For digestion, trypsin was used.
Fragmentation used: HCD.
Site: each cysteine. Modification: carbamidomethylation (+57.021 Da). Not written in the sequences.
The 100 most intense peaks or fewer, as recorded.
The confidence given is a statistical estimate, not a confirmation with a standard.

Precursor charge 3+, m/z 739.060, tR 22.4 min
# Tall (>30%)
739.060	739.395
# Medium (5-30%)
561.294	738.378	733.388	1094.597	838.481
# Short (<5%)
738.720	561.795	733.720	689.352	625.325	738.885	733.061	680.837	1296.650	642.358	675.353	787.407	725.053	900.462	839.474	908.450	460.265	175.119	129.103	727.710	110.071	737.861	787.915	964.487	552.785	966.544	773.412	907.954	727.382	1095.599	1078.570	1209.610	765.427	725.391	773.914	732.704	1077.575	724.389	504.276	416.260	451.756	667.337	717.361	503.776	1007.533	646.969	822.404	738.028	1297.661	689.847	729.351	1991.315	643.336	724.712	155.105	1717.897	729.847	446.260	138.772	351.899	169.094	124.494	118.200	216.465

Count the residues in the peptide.
19 residues.

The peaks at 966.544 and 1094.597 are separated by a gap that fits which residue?
gap=128.053; residue=glutamine (Q); residue mass=128.059

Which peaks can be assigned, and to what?
y1 +R	175.119
y3 +QL	416.260
y5 +PE	642.358
y7 +PV	838.481
y8 +Q	966.544
y9 +Q	1094.597
y10 +D	1209.610
y11 +S	1296.650
y12(2+) +H	717.361
b8(2+)	460.265
b9(2+) +S	503.776
b10(2+) +D	561.294
b11(2+) +Q	625.325
b12(2+) +Q	689.352
b14(2+) +PV	787.407
b16(2+) +PE	900.462
b17(2+) +Q	964.487
y6-NH3	724.389
y9-NH3	1077.575
b7-NH3	765.427
b8-NH3(2+)	451.756
b10-NH3(2+)	552.785
b12-NH3(2+)	680.837
parent-H2O(3+)	733.061
parent-NH3(3+)	733.388
parent(3+)	739.060
immonium H	110.071
b9(2+) iso1	504.276
b10(2+) iso1	561.795
parent-NH3(3+) iso1	733.720
parent(3+) iso1	739.395
b14(2+) iso1	787.915
y9-NH3 iso1	1078.570
y9 iso1	1095.599
y11 iso1	1297.661

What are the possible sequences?
RRSTAPLHSDQQPVPEQLR - near certain, 99%

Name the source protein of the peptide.
Diacylglycerol kinase zeta (Dgkz, Q80UP3, Mus musculus), residues 628 to 646.

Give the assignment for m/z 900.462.
m/z 900.462 is labelled b16(2+), which refers to the first 16 residues (RRSTAPLHSDQQPVPE), charge 2+.